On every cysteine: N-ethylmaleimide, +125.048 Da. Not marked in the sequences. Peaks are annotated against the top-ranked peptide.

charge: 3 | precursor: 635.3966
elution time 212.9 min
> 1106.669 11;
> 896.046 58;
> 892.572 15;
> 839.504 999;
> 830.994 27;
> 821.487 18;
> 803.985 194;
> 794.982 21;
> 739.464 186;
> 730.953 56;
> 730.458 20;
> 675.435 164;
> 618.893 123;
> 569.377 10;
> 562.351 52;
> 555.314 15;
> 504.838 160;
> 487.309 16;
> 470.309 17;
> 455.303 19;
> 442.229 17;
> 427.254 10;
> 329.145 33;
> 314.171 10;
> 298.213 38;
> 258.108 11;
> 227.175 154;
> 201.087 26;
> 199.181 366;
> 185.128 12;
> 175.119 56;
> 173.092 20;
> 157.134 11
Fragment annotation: 175.12 = y1, 470.31 = y4, 569.38 = y5, 455.30 = y8^2, 504.84 = y9^2, 562.35 = y10^2, 618.89 = y11^2, 675.44 = y12^2, 739.46 = y13^2, 803.99 = y14^2, 839.50 = y15^2, 896.05 = y16^2, 227.18 = b2, 298.21 = b3, 427.25 = b4, 555.31 = b5, 892.57 = y8-NH3, 1106.67 = y10-NH3, 730.46 = y13-H2O^2, 730.95 = y13-NH3^2, 794.98 = y14-H2O^2, 830.99 = y15-NH3^2, 199.18 = a2, 157.13 = IA-CO internal, 173.09 = AE-CO internal, 185.13 = IA internal, 201.09 = AE internal, 258.11 = EQ internal, 314.17 = IAE internal, 329.15 = AEQ internal, 442.23 = IAEQ internal
Call: LIAEQLLDVAIRVPVVR
Conf.: 99%
Also possible: nothing close
Mods: none
Molecular formula: C87H154N24O23
Error: +3.2 ppm
Share of listed intensity explained: 99%
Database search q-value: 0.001
Order taken from the database: A10-R12, P14-V16

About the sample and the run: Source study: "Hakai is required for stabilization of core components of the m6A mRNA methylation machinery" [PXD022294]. Sample from Drosophila melanogaster. Sample details: strain: S2R+; material: cells; genotype: control knockdown (lacZ dsRNA). Digestion: trypsin. The spectra come from Q Exactive Plus, and fragmentation was by HCD.